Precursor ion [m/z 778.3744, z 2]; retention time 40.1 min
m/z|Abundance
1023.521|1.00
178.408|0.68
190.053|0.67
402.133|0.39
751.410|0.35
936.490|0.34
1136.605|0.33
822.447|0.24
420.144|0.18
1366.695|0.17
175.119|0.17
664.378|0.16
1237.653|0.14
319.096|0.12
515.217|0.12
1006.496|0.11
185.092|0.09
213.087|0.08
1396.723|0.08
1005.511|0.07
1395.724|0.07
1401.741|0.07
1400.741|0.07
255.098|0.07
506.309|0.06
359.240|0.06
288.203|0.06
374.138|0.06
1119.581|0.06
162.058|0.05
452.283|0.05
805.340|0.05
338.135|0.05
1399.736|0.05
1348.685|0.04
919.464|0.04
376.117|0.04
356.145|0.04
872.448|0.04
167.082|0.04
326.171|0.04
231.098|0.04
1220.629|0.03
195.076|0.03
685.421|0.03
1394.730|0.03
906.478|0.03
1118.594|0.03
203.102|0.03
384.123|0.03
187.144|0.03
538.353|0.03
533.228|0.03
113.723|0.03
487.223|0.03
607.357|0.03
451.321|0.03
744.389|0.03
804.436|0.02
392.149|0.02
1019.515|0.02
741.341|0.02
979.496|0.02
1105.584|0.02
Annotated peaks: 175.119 -> y1+; 288.203 -> y2+; 359.240 -> y3+; 506.309 -> y4+; 607.357 -> y5+; 664.378 -> y6+; 751.410 -> y7+; 822.447 -> y8+; 936.490 -> y9+; 1023.521 -> y10+; 1136.605 -> y11+; 1237.653 -> y12+; 1366.695 -> y13+; 190.053 -> b1+; 319.096 -> b2+; 420.144 -> b3+; 533.228 -> b4+; 805.340 -> b7+; 804.436 -> y8-H2O+; 919.464 -> y9-NH3+; 1005.511 -> y10-H2O+; 1006.496 -> y10-NH3+; 1118.594 -> y11-H2O+; 1119.581 -> y11-NH3+; 1220.629 -> y12-NH3+; 1348.685 -> y13-H2O+; 255.098 -> b2-CH4SO+; 356.145 -> b3-CH4SO+; 402.133 -> b3-H2O+; 515.217 -> b4-H2O+; 741.341 -> b7-CH4SO+; 162.058 -> a1+; 392.149 -> a3+; 203.102 -> internal ET-CO; 213.087 -> internal ET-H2O; 231.098 -> internal ET
Sequence: (ac)-M(ox)ETLSNASGTFAIR (prob. 99%)
PTMs: acetylation on the N-terminus and oxidation on M1 | Bond coverage: 13 of 13 | Species: Homo sapiens | Precursor neutral mass: 1554.734 Da | Order not shown by the fragments: none
Further peaks fit a co-eluting peptide: (tmtpro)-FYEQFSK(tmtpro) (2+, m/z 778.93): 451.321 -> y1+; 538.353 -> y2+; 685.421 -> y3+; 744.389 -> b3+; 872.448 -> b4+; 1019.515 -> b5+; 1105.584 -> y6+

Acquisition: Sampled organism(s): Homo sapiens. Sample details: strain: HCT116; material: cell lysate; extract: soluble fraction after 48-58 °C heat gradient; multiplexed treatments: water control, O-acetyl-ADP-ribose, ADP-ribose, nicotinamide, NAD, AMP (1 mM each). The sample was digested using trypsin. For these measurements the instrument was Orbitrap Fusion Lumos and fragmentation was done by HCD.